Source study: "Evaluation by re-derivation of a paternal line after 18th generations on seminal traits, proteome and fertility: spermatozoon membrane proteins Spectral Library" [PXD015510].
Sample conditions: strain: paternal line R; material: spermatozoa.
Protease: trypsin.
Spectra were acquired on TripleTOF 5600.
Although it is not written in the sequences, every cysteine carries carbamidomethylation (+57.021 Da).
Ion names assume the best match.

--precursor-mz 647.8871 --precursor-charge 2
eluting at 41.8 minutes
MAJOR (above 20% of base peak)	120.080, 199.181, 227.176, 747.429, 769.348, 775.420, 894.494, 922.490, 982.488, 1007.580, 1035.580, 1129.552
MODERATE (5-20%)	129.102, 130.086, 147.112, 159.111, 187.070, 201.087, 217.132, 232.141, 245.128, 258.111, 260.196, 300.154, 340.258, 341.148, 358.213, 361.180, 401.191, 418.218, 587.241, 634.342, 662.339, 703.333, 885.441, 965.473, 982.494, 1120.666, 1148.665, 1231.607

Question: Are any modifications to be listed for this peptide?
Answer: None.

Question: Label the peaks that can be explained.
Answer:
  147.11 y1 +K
  260.20 y2 +L
  418.22 b3 +FNR
  662.34 b5 +PF
  775.42 b6 +L
  922.49 b7 +F
  1035.58 b8 +I
  1148.67 b9 +L
  129.10 y1-H2O
  130.09 y1-NH3
  401.19 b3-NH3
  634.34 a5
  747.43 a6
  894.49 a7
  1007.58 a8
  1120.67 a9
  358.21 internal PFL
  120.08 immonium F

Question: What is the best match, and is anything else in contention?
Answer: FNRPFLFILK
How sure: very high, 99%